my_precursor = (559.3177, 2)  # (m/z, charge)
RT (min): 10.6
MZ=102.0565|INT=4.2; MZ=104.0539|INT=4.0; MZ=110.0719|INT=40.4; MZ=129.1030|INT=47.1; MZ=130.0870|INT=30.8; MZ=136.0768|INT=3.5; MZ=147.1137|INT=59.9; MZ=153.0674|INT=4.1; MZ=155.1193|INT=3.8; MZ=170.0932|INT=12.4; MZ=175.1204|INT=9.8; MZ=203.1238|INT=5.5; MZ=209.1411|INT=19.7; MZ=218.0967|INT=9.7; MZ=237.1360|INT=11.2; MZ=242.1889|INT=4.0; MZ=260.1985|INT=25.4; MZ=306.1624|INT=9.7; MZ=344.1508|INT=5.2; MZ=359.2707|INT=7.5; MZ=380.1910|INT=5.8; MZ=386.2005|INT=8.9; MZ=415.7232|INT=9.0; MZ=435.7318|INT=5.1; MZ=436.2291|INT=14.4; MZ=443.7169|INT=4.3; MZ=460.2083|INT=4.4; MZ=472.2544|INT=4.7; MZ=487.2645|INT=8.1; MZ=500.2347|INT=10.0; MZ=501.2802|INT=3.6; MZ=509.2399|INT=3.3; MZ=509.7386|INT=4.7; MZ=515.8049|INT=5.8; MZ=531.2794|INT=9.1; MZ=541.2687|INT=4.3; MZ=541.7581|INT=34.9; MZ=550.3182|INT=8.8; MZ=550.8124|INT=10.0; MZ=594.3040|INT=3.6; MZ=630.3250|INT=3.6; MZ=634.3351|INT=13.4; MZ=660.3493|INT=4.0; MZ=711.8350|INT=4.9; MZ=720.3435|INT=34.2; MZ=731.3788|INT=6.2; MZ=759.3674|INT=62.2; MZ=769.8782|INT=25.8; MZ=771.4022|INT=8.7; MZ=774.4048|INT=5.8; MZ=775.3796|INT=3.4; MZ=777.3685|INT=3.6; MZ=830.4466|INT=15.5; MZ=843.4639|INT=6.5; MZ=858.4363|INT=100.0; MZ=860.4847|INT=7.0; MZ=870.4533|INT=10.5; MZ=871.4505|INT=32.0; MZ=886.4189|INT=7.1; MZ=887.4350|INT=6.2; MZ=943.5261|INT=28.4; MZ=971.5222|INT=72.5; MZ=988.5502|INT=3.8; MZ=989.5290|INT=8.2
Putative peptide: SGLSREEVLK
Match probability: 99%
Mods: none
Chemical formula: C47H84N14O17
Calculated mass: 1116.6139 Da
Explained intensity: 52%
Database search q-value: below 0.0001
Protein match: Glycoside hydrolase superfamily (DEACI_1039, A0A8S0XAT9)
Species: Acididesulfobacillus acetoxydans
Precursor neutral mass: 1116.621 Da
Order not fixed by the main ion series: G2-L3, S4-R5
Ions assigned: E immonium = 102.0565; y1-H2O = 129.1030; y1-NH3 = 130.0870; y1 = 147.1137; y2-H2O = 242.1889; y2 = 260.1985; y3 = 359.2707; b7++ = 380.1910; b5 = 501.2802; y9++ = 515.8049; precursor-H2O++ = 550.3182; b6 = 630.3250; b7 = 759.3674; a8 = 830.4466; y7-NH3 = 843.4639; b8 = 858.4363; y7 = 860.4847; a9 = 943.5261; b9 = 971.5222

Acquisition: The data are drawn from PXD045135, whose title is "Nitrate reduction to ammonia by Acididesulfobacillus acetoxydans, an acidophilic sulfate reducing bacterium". The sample was sourced from Acididesulfobacillus acetoxydans. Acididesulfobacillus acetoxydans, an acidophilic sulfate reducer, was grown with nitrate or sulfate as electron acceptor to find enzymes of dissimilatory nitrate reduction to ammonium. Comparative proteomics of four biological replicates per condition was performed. Digestion: trypsin. Fragmentation: HCD; instrument: Orbitrap Exploris 480.